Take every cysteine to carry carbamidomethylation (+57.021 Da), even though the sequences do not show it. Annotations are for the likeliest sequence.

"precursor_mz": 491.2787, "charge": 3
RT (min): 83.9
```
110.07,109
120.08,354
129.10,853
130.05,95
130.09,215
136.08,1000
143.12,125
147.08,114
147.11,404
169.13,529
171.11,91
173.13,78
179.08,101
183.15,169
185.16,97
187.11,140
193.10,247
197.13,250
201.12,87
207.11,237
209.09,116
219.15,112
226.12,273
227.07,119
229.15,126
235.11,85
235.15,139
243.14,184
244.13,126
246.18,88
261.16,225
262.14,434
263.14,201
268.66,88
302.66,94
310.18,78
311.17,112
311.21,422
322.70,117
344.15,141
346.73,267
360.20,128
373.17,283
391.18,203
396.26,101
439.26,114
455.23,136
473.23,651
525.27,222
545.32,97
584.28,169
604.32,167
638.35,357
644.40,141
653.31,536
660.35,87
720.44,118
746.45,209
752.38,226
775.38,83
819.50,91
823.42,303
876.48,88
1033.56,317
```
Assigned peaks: [(147.11, "y1"), (262.14, "y2"), (391.18, "y3"), (653.31, "y5"), (752.38, "y6"), (823.42, "y7"), (1033.56, "y9"), (638.35, "y11++"), (197.13, "b2"), (311.17, "b3"), (439.26, "b4"), (268.66, "b5++"), (720.44, "b7"), (819.50, "b8"), (129.10, "y1-H2O"), (130.09, "y1-NH3"), (244.13, "y2-H2O"), (373.17, "y3-H2O"), (169.13, "a2"), (143.12, "AV-CO internal"), (171.11, "AV internal"), (235.15, "VY-CO internal"), (243.14, "NK internal"), (263.14, "VY internal"), (344.15, "VED internal"), (136.08, "immonium Y")]
Candidate: PVNKPIAVYVEDK - near certain, 99%
Modified residues: none | Elemental formula: C68H110N16O20 | Monoisotopic mass: 1470.8082 Da | Intensity explained: 54% | Bonds covered: 10 of 12 | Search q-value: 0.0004 | Measured neutral mass: 1470.814 Da | Residues the ladder does not order: P1-V2, Y9-V10

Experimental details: Digestion enzyme: trypsin. Fragmentation method: HCD.